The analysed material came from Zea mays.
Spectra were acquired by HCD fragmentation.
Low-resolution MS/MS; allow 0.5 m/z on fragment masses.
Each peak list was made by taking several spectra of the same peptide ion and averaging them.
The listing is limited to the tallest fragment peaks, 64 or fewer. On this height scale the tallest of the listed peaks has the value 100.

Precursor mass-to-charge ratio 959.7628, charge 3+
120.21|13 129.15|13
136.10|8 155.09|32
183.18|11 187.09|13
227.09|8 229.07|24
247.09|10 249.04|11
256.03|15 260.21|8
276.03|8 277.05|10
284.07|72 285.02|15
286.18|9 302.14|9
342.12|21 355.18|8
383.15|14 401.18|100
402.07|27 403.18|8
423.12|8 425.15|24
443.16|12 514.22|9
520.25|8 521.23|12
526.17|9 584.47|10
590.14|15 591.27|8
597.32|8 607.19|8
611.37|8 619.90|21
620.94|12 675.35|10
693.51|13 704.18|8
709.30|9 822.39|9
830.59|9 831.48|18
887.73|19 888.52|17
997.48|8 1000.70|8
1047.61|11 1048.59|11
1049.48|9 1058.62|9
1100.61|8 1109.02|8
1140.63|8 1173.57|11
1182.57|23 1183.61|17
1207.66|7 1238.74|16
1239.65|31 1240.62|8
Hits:
1. KC[Carbamidomethyl]VAHLTGEGN[Deamidated]AFC[Carbamidomethyl]DLPEDTM[Oxidation]LPGEV: good, 90%
Molecular formula: C121H189N31O44S3
Matched intensity: 36%
Taxon: Zea mays
Order taken from the database: K1-L6, T7-A12, F13-D15, L16-D19, P23-G24, E25-V26
Matched peaks:
- y2, 247.09
- y4, 401.18
- y5, 514.22
- b6, 709.30
- b6 2+, 355.18
- b12, 1239.65
- b15 2+, 831.48
- b19 2+, 1058.62
- b20 2+, 1109.02
- b21 2+, 1182.57
- y2-H2O, 229.07
- y4-H2O, 383.15
- b15-H2O 2+, 822.39
- b21-H2O 2+, 1173.57
- a11, 1140.63
- imm(F), 120.21
- y4 13C, 402.07
- b12 13C, 1240.62